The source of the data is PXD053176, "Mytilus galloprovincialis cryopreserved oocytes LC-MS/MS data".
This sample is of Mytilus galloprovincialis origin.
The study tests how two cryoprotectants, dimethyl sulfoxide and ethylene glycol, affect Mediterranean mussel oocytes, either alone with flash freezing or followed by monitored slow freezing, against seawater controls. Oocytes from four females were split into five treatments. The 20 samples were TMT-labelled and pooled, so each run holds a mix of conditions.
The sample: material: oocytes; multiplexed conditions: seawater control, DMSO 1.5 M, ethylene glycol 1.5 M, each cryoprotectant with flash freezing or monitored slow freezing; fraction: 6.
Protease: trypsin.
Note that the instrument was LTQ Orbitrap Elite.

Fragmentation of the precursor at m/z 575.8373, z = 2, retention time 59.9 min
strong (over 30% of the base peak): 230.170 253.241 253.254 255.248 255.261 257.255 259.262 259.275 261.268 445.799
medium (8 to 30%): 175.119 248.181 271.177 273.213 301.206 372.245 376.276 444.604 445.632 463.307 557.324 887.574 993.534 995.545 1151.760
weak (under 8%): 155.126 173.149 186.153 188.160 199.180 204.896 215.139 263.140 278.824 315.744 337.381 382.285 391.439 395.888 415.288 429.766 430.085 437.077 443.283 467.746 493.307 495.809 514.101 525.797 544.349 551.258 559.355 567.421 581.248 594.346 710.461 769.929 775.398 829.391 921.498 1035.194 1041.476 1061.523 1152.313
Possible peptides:
1) [TMT6plex]-AAANMSK[TMT6plex], 90%
Modified residues: a TMT 6/10/11-plex tag on the N-terminus and a TMT 6/10/11-plex tag on K7; Chemical formula: C43[13C]8H89N11[15N]2O14S; Mass error: +1.6 ppm; Cleavages seen: 6 of 6; Source protein: Uncharacterized protein (MGAL_10B086024, A0A8B6DCX7); Location: 138-144; Species: Mytilus galloprovincialis; Observed mass: 1149.660 Da; Order not fixed by the main ion series: none
Fragment annotation: 230.170 is cleaved tag | 273.213 is a1 | 301.206 is b1 | 372.245 is b2 | 376.276 is y1 | 415.288 is a3 | 443.283 is b3 | 463.307 is y2 | 557.324 is b4 | 594.346 is y3 | 775.398 is b6